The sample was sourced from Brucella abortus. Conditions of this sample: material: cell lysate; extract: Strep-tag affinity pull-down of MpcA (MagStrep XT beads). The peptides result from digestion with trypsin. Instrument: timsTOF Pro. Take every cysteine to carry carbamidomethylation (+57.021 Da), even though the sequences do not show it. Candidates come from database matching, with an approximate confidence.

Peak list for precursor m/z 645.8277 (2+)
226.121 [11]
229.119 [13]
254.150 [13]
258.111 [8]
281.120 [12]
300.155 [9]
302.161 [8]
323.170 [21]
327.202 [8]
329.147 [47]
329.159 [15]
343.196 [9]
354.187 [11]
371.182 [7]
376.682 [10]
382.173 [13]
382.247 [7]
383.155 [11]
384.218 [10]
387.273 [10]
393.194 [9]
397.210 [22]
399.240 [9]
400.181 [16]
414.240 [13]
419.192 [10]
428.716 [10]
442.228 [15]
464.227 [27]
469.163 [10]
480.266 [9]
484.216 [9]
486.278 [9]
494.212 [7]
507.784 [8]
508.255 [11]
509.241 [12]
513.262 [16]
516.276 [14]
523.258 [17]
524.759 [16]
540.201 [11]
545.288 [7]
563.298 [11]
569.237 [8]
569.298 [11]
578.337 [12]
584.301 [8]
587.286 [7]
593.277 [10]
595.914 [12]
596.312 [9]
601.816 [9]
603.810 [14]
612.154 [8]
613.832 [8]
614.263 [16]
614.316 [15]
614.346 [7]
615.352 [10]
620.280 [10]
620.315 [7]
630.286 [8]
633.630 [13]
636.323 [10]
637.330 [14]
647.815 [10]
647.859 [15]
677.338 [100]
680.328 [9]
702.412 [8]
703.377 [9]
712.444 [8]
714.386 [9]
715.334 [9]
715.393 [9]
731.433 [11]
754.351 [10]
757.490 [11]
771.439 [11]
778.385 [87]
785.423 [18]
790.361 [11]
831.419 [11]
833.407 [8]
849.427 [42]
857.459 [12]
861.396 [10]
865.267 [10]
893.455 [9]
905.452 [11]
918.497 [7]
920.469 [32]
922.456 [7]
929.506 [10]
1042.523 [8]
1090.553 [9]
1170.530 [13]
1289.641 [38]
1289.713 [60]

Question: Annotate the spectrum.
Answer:
ion	m/z
y3 +AM(+15.99)R	393.19
y4 +A	464.23
y5 +V	563.30
y6 +G	620.32
y7 +G	677.34
y8 +T	778.39
y9 +A	849.43
y10 +A	920.47
b3 +ALD	300.16
b5 +AA	442.23
b6 +A	513.26
b7 +T	614.32
y8-CH4SO	714.39
y9-CH4SO	785.42
y9-H2O	831.42
y12-CH4SO	1042.52
b7-H2O	596.31
int(DAAA)	329.15

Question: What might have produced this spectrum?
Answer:
1. ALDAAATGGVAAM(+15.99)R: near certain

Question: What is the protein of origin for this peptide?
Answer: Thiol:disulfide interchange protein, hypothetical (BruAb1_1956, Q57AS4), residues 76 to 89.

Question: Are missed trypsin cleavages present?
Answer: No, none.

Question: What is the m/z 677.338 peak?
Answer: m/z: 677.338 | Ion: y7 | Description: the last 7 residues (GGVAAMR), charge 1+

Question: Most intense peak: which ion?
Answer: m/z 677.338 is labelled y7, which refers to the last 7 residues (GGVAAMR), charge 1+.